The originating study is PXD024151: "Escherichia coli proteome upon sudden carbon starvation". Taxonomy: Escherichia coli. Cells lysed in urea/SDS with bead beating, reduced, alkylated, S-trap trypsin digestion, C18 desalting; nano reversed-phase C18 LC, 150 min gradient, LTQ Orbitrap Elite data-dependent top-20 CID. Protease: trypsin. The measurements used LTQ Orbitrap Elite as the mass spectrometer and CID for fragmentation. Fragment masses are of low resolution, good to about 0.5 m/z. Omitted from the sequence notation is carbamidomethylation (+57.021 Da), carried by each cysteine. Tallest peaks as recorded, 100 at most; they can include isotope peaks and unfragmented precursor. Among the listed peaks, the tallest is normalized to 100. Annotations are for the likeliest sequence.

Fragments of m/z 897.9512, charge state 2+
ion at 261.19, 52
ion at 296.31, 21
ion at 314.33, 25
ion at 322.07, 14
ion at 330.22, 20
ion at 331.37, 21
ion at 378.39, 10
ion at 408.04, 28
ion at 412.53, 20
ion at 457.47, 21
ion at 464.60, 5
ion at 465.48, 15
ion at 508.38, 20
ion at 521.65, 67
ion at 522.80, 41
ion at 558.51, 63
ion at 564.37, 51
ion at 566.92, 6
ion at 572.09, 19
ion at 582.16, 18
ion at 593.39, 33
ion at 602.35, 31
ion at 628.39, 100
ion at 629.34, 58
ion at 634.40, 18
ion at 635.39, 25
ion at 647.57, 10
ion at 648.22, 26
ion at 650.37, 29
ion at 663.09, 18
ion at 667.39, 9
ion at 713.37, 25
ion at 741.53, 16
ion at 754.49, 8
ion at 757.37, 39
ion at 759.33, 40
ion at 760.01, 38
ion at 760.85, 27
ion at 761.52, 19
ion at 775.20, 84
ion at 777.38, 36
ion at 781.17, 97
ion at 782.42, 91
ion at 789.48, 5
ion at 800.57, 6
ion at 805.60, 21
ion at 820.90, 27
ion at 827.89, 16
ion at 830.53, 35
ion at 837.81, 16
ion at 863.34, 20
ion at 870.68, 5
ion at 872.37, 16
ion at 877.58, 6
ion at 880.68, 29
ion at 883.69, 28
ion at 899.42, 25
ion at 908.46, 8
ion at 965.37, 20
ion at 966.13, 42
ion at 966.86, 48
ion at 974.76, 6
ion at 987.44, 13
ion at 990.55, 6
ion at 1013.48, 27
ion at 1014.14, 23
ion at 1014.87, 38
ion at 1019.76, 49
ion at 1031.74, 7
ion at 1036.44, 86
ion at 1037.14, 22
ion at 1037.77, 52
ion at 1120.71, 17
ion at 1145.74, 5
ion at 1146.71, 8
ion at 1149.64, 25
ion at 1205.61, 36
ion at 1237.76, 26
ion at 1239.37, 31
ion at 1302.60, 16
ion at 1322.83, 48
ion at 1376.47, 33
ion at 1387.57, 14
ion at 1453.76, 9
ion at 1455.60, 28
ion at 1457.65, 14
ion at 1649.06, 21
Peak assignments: 628.39 = b6-H2O | 781.17 = y6 | 1036.44 = y9 | 261.19 = y2 | 759.33 = b7 | 830.53 = b8 | 650.37 = y5 | 408.04 = y3 | 1149.64 = y10 | 965.37 = y8 | 741.53 = b7-H2O | 1387.57 = b13 | 877.58 = y7-NH3 | 1145.74 = b11
Match: [Gln->pyro-Glu]-QTFNTAIAAIMELM[Oxidation]NK
Confidence in the match: 98%
Modifications: cyclisation to pyroglutamate on the N-terminus and oxidation on M14
Error: +10.4 ppm
Bonds covered: 7 of 15
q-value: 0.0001
Observed mass: 1793.888 Da
Stretches of unproven order: Q1-A6, A9-I10, E12-L13, N15-K16